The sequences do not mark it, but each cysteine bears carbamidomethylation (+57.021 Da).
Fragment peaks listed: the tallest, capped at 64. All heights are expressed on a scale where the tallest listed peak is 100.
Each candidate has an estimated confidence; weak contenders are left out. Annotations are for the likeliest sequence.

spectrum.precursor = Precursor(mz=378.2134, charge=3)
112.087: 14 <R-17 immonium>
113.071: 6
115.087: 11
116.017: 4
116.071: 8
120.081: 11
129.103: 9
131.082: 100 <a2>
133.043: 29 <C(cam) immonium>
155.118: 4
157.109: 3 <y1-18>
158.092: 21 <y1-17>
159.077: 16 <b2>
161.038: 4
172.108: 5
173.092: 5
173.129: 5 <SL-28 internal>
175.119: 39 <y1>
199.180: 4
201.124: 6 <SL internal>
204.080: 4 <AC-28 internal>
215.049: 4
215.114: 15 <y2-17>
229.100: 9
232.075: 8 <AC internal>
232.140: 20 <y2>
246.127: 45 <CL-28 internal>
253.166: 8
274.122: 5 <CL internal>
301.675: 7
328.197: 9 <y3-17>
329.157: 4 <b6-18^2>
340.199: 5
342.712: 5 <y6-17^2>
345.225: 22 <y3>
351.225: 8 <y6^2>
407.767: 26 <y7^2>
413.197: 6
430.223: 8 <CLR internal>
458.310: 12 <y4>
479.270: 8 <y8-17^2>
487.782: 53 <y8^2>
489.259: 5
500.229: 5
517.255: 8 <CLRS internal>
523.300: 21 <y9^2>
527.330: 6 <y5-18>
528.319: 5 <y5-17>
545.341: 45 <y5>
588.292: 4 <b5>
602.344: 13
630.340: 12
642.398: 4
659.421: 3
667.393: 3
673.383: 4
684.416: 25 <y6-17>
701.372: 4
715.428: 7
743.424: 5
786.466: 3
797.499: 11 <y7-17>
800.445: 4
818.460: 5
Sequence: SACLRSLLGR
Estimated confidence: 0.99
Calculated mass: 1131.6183 Da; Precursor mass error: +0.1 ppm; Share of listed intensity explained: 77%; Measured neutral mass: 1131.618 Da; Residues whose order the peaks leave open: none

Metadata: Experimental condition: run type: standard. Fragmentation was carried out by HCD. These are synthetic peptides, not a digest.